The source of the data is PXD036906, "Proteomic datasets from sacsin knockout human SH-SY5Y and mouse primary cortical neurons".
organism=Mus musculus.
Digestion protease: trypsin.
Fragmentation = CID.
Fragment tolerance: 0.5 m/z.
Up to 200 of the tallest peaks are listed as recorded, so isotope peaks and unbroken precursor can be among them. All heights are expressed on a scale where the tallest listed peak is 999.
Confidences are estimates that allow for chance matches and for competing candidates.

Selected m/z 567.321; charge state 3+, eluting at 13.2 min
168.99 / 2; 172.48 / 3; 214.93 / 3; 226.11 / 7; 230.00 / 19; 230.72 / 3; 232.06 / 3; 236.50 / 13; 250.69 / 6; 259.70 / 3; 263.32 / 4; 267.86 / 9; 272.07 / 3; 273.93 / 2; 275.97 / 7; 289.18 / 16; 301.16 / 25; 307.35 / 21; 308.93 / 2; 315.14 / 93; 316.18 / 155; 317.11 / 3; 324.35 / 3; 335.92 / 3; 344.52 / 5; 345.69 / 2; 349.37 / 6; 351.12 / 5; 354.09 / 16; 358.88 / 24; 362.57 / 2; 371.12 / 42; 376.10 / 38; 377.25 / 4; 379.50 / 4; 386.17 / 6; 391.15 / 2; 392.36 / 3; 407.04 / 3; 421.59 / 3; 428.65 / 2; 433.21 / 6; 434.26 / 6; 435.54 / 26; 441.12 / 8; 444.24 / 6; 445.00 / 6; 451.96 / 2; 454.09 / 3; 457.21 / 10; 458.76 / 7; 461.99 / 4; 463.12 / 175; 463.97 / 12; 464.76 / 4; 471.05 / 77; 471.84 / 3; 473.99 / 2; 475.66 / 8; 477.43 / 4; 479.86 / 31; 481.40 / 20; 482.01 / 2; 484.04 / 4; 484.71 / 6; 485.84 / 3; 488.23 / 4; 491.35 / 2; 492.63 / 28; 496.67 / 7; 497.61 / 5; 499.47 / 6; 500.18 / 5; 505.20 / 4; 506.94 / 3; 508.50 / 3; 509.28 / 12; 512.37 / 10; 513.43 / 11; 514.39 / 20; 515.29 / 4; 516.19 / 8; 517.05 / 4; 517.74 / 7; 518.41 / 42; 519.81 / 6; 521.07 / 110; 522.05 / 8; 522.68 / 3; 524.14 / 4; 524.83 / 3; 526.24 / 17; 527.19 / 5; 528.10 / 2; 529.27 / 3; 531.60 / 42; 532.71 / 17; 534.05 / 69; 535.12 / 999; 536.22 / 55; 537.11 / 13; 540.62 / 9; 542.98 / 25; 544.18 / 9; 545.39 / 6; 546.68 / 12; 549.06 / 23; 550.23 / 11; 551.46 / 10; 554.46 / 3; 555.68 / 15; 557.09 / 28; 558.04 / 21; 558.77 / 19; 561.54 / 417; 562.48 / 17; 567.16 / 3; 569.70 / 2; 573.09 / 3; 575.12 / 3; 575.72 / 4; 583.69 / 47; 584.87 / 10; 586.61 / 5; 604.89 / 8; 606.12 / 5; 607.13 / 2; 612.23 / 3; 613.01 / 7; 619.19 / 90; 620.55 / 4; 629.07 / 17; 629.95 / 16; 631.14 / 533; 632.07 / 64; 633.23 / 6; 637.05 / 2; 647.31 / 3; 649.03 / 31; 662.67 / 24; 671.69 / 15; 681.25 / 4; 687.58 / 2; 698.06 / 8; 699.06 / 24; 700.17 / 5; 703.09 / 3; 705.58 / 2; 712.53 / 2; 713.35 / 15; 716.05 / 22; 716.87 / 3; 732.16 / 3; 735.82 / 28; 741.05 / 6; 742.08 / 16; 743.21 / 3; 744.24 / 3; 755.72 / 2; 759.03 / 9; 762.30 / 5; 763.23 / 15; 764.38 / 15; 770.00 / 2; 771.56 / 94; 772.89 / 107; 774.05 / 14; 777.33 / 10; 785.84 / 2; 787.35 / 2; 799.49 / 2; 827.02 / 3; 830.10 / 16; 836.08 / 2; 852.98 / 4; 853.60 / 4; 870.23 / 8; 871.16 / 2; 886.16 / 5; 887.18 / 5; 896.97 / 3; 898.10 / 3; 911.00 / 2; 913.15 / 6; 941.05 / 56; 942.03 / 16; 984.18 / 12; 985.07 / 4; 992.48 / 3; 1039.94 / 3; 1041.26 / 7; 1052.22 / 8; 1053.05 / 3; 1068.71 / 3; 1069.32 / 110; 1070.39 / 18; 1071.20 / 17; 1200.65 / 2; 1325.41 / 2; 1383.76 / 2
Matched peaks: 535.12 = b8++ | 631.14 = y4 | 561.54 = precursor-H2O+++ | 463.12 = y2 | 316.18 = y4++ | 1069.32 = b8 | 315.14 = b3++ | 619.19 = b10++ | 471.05 = b7++ | 534.05 = y3 | 632.07 = y4 M+1 | 583.69 = b9++ | 376.10 = y1 | 492.63 = y8++ | 699.06 = b4-NH3 | 662.67 = b11++ | 716.05 = b4 | 1070.39 = b8 M+1 | 463.97 = y2 M+1 | 700.17 = b4-NH3 M+1 | 377.25 = y1 M+1 | 716.87 = b4 M+1
First choice: [TMT6plex]-RNESPGAQPASK[TMT6plex]
P(correct): 99%
Next best: none
PTMs: a TMT 6/10/11-plex tag on the N-terminus and a TMT 6/10/11-plex tag on K12 | Elemental formula: C66[13C]8H124N20[15N]2O23 | Calculated mass: 1698.9419 Da | Share of listed intensity explained: 62% | Bond coverage: 7 of 11 | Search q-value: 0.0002 | Source protein: Regulator of G-protein signaling 3 (Rgs3, Q9DC04) | Species: Mus musculus | Measured neutral mass: 1698.941 Da | Order taken from the database: R1-E3, P5-A7